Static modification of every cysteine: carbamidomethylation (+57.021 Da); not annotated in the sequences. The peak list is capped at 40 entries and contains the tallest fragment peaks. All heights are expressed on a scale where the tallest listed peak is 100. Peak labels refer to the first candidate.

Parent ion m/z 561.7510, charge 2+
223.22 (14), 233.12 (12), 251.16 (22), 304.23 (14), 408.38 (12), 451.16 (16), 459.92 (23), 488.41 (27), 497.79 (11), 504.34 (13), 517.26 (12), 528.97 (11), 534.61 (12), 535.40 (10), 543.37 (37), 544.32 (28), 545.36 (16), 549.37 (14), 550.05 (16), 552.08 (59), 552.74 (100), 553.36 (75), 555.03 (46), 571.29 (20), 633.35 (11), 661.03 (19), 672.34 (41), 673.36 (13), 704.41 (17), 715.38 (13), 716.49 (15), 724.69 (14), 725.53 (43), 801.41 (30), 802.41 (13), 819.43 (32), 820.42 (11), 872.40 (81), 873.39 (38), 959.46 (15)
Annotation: 571.29: y5+, 672.34: y6+ +T, 801.41: y7+ +E, 872.40: y8+ +A, 959.46: y9+ +S, 251.16: b2+ +YS, 451.16: b4+ +AE, 715.38: b6+ +TY, 233.12: b2-H2O+, 223.22: a2+, 304.23: b3-H2O+ or y3-NH3+, 552.74: prec-H2O++, 673.36: y6+ isotope, 873.39: y8+ isotope
Peptide candidates:
* YSAETYSSSK | secure, 99%
Modified residues: none
Intensity explained: 42%
Backbone bonds with an ion: 6 of 9
Precursor neutral mass: 1121.487 Da
Order taken from the database: S7-K10

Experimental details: The sample was obtained from Magallana gigas. Conditions of this sample: material: gill mitochondria; extract: phosphoprotein-enriched mitochondrial proteins. The peptides come from proteins digested with trypsin. Low-resolution MS/MS; allow 0.5 m/z on fragment masses.